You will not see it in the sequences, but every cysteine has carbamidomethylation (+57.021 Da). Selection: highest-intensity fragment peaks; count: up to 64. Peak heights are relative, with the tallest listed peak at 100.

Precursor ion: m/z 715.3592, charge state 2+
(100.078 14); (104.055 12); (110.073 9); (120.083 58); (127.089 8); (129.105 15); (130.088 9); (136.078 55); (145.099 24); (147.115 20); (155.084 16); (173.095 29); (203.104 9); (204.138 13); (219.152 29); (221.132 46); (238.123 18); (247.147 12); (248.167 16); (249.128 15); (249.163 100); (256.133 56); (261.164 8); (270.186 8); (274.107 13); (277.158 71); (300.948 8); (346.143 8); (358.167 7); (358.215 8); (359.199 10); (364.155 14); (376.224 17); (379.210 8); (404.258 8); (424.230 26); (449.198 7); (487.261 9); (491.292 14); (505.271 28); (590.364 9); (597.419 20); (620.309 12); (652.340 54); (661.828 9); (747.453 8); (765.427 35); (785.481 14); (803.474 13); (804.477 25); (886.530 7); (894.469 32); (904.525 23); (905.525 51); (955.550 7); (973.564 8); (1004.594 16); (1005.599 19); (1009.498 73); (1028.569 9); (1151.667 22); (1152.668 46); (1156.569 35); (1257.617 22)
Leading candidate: ATTFDELFEQTK - very strong
Modified residues: none
Formula: C64H96N14O23
Monoisotopic mass: 1428.6773 Da
Precursor mass error: +18.6 ppm
Share of listed intensity explained: 43%
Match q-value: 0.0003
Stretches of unproven order: A1-T2
Fragment ions: {"imm(F)": 120.08, "y1-H2O": 129.11, "y1-NH3": 130.09, "a2": 145.10, "y1": 147.12, "b2-H2O": 155.08, "b2": 173.10, "y2": 248.17, "b3-H2O": 256.13, "TFD-H2O internal": 346.14, "DEL internal": 358.17, "y3-H2O": 358.22, "y3-NH3": 359.20, "TFD internal": 364.16, "y3": 376.22, "y4-H2O": 487.26, "y4": 505.27, "y10-H2O^2": 620.31, "y5": 652.34, "y6": 765.43, "y7": 894.47, "y8": 1009.50, "y9": 1156.57, "y10": 1257.62}
Another precursor seems to contribute: YIFVTGGVVSSLGK (2+, m/z 713.91): y2 204.14, b2 277.16, y4 404.26, b3 424.23, y5 491.29, y6 590.36, y9 803.47, y10 904.53

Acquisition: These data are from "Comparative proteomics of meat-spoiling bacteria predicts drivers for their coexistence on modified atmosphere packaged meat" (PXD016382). Cells lysed in 8 M urea by bead beating, reduced (DTT), alkylated (chloroacetamide), trypsin digested, desalted; nanoLC C18 50 min gradient on Q Exactive HF-X, DDA, HCD, positive mode, label-free quantification. Experimental condition: material: bacterial cells; medium: meat simulation medium; time: exponential growth phase. The proteins underwent trypsin digestion. Recorded with HCD fragmentation (instrument: Q Exactive HF-X).